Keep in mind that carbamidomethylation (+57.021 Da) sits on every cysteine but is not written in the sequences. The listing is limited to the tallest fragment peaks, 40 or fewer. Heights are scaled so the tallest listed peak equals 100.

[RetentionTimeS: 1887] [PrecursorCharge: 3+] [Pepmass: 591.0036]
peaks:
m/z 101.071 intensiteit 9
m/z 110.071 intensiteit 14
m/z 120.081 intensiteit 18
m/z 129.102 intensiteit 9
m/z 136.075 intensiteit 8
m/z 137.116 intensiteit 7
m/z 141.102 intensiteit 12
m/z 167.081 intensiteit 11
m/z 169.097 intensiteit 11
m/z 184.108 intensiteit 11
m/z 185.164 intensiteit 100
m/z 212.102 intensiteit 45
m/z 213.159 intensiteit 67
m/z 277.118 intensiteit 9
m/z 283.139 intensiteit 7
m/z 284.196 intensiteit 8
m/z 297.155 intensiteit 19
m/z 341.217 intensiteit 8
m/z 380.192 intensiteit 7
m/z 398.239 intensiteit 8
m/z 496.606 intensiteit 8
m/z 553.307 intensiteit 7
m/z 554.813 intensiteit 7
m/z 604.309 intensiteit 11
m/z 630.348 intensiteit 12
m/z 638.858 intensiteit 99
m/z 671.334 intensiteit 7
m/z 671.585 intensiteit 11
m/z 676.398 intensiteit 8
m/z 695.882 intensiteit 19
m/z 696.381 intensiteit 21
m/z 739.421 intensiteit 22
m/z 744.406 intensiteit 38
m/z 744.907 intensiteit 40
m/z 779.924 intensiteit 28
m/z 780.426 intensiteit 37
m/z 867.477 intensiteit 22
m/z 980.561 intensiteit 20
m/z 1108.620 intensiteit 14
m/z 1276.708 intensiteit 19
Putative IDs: {"VIAPNPAQLQGQRGPPK": "high"}
PTMs: none
Molecular formula: C78H131N25O22
Calculated monoisotopic mass: 1769.9901 Da
Share of listed intensity explained: 87%
Bond coverage: 10 of 16
Protein: Transcriptional repressor p66-beta (GATAD2B, Q8WXI9)
Neutral mass: 1769.989 Da
Assigned peaks:
Q immonium 101.071
y1-18 129.102
internal-AP-28 141.102
internal-AP 169.097
internal-PN-28 184.108
a2 185.164
internal-PN 212.102
b2 213.159
internal-APN 283.139
b3 284.196
internal-PAQ 297.155
y3 341.217
internal-APNP 380.192
y4 398.239
y14^3 496.606
y10^2 554.813
y12-17^2 630.348
y12^2 638.858
y13^2 695.882
y13^2 13C 696.381
y7 739.421
y14^2 744.406
y14^2 13C 744.907
y15^2 779.924
y15^2 13C 780.426
y8 867.477
y9 980.561
y10 1108.620
y12 1276.708

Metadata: Material from Homo sapiens was analysed. Recorded for this sample: strain: HEK293; material: cells; extract: total proteome; method: SILAC labelling; fraction: 04. Digestion was done with trypsin. Which fragmentation method? HCD.